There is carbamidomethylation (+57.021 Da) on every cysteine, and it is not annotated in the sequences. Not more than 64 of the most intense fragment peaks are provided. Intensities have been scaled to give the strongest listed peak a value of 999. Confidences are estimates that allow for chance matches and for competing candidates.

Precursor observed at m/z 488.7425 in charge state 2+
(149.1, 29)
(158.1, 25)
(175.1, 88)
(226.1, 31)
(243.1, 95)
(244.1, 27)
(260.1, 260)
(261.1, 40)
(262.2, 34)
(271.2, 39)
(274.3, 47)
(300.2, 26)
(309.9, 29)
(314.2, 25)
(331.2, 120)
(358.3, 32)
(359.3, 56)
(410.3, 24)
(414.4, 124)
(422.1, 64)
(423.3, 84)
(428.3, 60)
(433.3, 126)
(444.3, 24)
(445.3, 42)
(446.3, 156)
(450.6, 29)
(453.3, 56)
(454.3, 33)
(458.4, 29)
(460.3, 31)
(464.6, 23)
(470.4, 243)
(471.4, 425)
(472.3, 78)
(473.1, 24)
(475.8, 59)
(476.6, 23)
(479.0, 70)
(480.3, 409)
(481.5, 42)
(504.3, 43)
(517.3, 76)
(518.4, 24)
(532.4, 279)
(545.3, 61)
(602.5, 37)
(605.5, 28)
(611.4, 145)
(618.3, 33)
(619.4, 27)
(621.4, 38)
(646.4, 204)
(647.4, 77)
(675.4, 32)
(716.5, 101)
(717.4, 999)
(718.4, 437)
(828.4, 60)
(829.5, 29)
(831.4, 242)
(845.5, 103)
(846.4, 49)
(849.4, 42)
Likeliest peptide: MQAEADALK (0.99)
Modified residues: none
Molecular formula: C40H69N11O15S
Monoisotopic mass: 975.4695 Da
Precursor error: +0.9 ppm
Share of listed intensity explained: 47%
Backbone bonds with an ion: 5 of 8
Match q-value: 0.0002
Order not shown by the fragments: D6-K9
Explained peaks: 243.1 is b(2)-17, 260.1 is b(2) or y(2), 314.2 is b(3)-17, 331.2 is b(3) or y(3), 414.4 is y(8)-18^2, 423.3 is y(8)^2, 428.3 is y(4)-18, 446.3 is y(4), 460.3 is b(4), 517.3 is y(5), 518.4 is y(5) iso1, 646.4 is y(6), 647.4 is y(6) iso1, 717.4 is y(7), 718.4 is y(7) iso1, 828.4 is y(8)-17, 829.5 is y(8)-17 iso1, 845.5 is y(8), 846.4 is y(8) iso1

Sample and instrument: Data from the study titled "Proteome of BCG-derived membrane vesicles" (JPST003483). Derived from Mycobacterium tuberculosis variant bovis BCG. The proteomes of membrane vesicles (extracellular vesicles) from Mycobacterium bovis BCG were compared between two culture conditions: static culture in Sauton's medium, used for vaccine production, and planktonic culture in Mueller-Hinton II broth. Two samples came from each condition. Sample details: strain: BCG; material: membrane vesicles; extract: SDS-PAGE in-gel tryptic digest. Proteins were digested with trypsin. Measured on LTQ Orbitrap Velos Pro. MS2 resolution: low (0.5 m/z tolerance).